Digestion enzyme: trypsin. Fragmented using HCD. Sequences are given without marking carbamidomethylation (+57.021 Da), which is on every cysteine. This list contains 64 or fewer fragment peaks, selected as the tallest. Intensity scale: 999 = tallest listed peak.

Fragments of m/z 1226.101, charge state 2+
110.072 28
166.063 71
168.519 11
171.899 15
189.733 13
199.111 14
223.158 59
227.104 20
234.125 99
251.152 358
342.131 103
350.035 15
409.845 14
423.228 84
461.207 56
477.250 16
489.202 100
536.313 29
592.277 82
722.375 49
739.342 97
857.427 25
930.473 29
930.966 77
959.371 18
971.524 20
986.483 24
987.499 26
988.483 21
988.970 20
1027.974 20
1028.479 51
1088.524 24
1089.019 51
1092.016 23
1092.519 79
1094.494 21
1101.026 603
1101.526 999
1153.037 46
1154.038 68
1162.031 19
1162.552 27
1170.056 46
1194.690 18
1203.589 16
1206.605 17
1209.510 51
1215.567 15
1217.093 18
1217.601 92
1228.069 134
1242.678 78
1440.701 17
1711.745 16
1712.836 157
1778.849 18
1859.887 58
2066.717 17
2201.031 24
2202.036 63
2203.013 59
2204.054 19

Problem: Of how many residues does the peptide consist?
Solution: 20 residues long.

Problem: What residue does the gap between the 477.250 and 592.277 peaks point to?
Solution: Peak-to-peak difference 115.027; matches aspartate (D), residue mass 115.027.

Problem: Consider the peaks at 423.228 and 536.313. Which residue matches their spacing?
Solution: Spacing 113.085 -> leucine or isoleucine (L/I), residue mass 113.084.

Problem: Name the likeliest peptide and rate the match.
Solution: {"LHPEDFPEEDKKTYGEIFEK": "firm, 99%"}

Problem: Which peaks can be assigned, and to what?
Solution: y3 423.228 | y4 536.313 | y6 722.375 | y8 986.483 | y10 1242.678 | y14 1712.836 | y15 1859.887 | y15 2+ 930.473 | y18 2201.031 | y18 2+ 1101.026 | b2 251.152 | b4 477.250 | b5 592.277 | b6 739.342 | b9 1094.494 | b10 1209.510 | b18 2+ 1088.524 | b19 2+ 1153.037 | y18-H2O 2+ 1092.016 | y18-NH3 2+ 1092.519 | a2 223.158 | parent-H2O 2+ 1217.093 | parent-NH3 2+ 1217.601 | internal-PE 227.104 | internal-PED 342.131 | internal-PEDF 489.202 | H immonium 110.072 | b18 2+ iso1 1089.019 | y18 2+ iso1 1101.526